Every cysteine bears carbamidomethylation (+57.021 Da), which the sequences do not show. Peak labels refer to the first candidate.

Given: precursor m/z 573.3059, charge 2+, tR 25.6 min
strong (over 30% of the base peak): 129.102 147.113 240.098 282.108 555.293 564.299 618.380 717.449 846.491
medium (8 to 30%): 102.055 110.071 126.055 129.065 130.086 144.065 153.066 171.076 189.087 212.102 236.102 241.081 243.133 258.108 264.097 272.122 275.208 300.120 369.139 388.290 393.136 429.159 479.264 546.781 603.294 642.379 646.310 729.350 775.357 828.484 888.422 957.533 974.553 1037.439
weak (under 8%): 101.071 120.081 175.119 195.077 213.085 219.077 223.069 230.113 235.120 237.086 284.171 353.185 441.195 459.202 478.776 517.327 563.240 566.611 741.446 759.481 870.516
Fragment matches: 147.113: y1+; 275.208: y2+; 388.290: y3+; 517.327: y4+; 618.380: y5+; 717.449: y6+; 846.491: y7+; 974.553: y8+; 300.120: b2+; 429.159: b3+; 129.102: y1-H2O+; 130.086: y1-NH3+; 828.484: y7-H2O+; 957.533: y8-NH3+; 478.776: y8-H2O++; 479.264: y8-NH3++; 282.108: b2-H2O+; 144.065: a1+; 272.122: a2+; 564.299: precursor-H2O++; 230.113: internal-QE-CO; 240.098: internal-QE-H2O; 243.133: internal-EL; 258.108: internal-QE; 101.071: immonium Q; 102.055: immonium E
Call: [Acetyl]-EQEVTELKK (99%)
Elemental formula: C49H84N12O19 | Calculated mass: 1144.5976 Da | Explained intensity: 56% | Bond coverage: 8 of 8 | Protein match: Myosin-14 (MYH14, Q7Z406) | Location: 1190-1198 | Organism: Homo sapiens | Observed mass: 1144.597 Da | Order not fixed by the main ion series: none

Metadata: This sample is of Homo sapiens origin. The proteins had been digested by trypsin. The spectra were recorded with HCD fragmentation.